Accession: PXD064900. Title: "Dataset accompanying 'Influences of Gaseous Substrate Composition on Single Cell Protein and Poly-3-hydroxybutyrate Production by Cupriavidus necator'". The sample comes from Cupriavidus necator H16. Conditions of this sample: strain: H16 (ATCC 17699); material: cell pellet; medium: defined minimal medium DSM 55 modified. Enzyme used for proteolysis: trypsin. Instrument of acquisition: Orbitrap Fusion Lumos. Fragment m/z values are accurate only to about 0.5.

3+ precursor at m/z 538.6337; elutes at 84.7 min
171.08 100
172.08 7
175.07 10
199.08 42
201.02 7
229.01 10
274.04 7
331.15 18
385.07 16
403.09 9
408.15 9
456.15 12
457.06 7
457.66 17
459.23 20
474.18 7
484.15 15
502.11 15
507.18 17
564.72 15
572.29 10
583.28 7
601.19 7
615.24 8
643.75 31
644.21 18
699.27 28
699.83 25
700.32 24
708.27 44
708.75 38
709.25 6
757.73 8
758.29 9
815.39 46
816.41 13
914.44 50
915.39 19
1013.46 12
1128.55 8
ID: VVEGTDVVDQIKGVR
ID confidence: firm, 99%
Modified residues: none
Explained intensity: 76%
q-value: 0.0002
Source protein: Peptidyl-prolyl cis-trans isomerase (ppiB, Q0KCB2)
Location: 128-142
Residues the ladder does not order: D9-Q10
Ions assigned: [(171.08, "a2"), (175.07, "y1"), (199.08, "b2"), (274.04, "y2"), (331.15, "y3"), (385.07, "b4"), (408.15, "y7^2"), (457.66, "y8^2 or b9^2"), (459.23, "y4"), (507.18, "y9^2"), (564.72, "y10^2"), (572.29, "y5"), (583.28, "b6-H2O"), (601.19, "b6"), (615.24, "y11^2"), (643.75, "y12^2"), (699.27, "y13-H2O^2"), (700.32, "y6 or b7"), (708.27, "y13^2"), (758.29, "y14^2"), (815.39, "y7"), (816.41, "y7 13C"), (914.44, "y8"), (915.39, "y8 13C"), (1013.46, "y9"), (1128.55, "y10")]